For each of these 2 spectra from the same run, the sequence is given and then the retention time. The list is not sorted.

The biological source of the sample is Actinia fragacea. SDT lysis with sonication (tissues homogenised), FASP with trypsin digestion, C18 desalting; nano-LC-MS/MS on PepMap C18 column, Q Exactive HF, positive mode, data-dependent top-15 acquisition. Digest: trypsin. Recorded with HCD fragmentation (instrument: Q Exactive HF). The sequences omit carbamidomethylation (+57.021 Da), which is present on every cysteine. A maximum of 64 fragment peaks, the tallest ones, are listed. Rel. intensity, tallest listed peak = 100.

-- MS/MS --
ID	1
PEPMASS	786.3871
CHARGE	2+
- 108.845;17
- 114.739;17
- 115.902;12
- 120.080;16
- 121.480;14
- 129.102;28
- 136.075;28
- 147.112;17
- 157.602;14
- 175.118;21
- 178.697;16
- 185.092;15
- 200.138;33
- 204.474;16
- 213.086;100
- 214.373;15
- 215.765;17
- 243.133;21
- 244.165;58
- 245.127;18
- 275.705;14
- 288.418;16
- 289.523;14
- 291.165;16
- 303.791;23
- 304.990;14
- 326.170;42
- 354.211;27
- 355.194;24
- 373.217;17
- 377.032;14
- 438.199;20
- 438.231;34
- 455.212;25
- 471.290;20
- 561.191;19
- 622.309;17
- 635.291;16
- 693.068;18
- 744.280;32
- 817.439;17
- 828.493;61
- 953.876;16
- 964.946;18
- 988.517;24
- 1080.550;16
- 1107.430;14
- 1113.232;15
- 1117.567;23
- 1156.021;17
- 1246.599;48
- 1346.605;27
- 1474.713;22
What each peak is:
- 147.11: y1 +K
- 244.17: y2 +P
- 471.29: y4 +VQ
- 828.49: y7 +PFI
- 988.52: y8 +C
- 1117.57: y9 +E
- 1246.60: y10 +E
- 1474.71: y12 +DI
- 213.09: b2 +PD
- 326.17: b3 +I
- 455.21: b4 +E
- 744.28: b6 +EC
- 129.10: y1-18
- 354.21: y3-18
- 355.19: y3-17
- 185.09: a2
- 243.13: int. IE
- 245.13: int. PF
- 120.08: imm(F)
Matches:
#1 PDIEECPFIVQPK	99%
Eluted at 50.9 min

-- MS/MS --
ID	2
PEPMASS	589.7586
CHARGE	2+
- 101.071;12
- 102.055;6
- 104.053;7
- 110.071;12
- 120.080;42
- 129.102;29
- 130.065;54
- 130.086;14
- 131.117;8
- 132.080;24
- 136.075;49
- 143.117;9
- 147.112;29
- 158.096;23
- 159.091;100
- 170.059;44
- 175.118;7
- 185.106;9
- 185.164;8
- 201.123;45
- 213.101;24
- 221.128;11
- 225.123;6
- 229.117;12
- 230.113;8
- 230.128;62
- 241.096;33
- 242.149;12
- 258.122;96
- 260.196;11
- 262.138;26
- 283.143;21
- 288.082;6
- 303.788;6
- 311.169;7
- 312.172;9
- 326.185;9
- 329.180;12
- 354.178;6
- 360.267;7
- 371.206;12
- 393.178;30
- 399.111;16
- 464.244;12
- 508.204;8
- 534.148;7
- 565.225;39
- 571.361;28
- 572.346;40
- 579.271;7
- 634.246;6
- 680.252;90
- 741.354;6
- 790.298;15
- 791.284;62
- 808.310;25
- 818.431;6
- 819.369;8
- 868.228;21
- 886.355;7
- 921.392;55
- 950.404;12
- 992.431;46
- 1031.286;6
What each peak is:
- 147.11: y1 +K
- 262.14: y2 +D
- 393.18: y3 +M
- 508.20: y4 +D
- 565.23: y5 +G
- 680.25: y6 +N[Deamidated]
- 808.31: y7 +Q
- 921.39: y8 +L
- 992.43: y9 +A
- 258.12: b2 +WA
- 371.21: b3 +L
- 129.10: y1-18
- 130.09: y1-17
- 790.30: y7-18
- 791.28: y7-17
- 230.13: a2
- 242.15: int. LQ
- 288.08: int. N[Deamidated]GD
- 101.07: imm(Q)
- 104.05: imm(M)
- 159.09: imm(W)
Matches:
#1 WALQN[Deamidated]GDMDK	99%
Eluted at 37.7 min